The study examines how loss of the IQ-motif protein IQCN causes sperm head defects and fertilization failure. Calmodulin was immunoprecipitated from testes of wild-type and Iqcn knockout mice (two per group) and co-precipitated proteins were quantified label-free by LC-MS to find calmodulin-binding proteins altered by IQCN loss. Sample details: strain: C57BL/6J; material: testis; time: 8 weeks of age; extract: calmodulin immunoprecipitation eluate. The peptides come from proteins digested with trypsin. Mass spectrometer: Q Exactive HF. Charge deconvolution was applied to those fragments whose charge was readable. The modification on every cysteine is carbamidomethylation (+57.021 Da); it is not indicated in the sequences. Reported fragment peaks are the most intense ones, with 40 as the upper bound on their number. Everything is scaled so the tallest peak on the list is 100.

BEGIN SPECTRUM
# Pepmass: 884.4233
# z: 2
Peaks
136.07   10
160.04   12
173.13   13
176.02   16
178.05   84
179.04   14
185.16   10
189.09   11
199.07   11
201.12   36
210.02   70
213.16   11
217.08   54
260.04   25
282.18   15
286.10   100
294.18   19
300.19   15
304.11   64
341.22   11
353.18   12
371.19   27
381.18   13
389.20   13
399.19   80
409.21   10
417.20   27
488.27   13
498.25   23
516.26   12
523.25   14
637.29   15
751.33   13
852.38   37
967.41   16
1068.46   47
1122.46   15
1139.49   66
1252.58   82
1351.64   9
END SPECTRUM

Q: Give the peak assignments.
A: 173.13 int(SL-CO); 185.16 int(LV-CO); 189.09 a2; 199.07 b2-H2O; 201.12 int(SL); 213.16 int(LV); 217.08 b2; 282.18 int(SLV-H2O); 286.10 b3-H2O; 294.18 y2; 300.19 int(SLV); 304.11 b3; 389.20 a4; 399.19 b4-H2O; 409.21 y3; 417.20 b4; 488.27 a5; 498.25 b5-H2O; 516.26 b5; 523.25 y4; 637.29 y5; 751.33 y6; 852.38 y7; 967.41 y8; 1068.46 y9; 1122.46 y10-NH3; 1139.49 y10; 1252.58 y11; 1351.64 y12

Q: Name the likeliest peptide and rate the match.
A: SESLVLATDTNNNDFK (99%)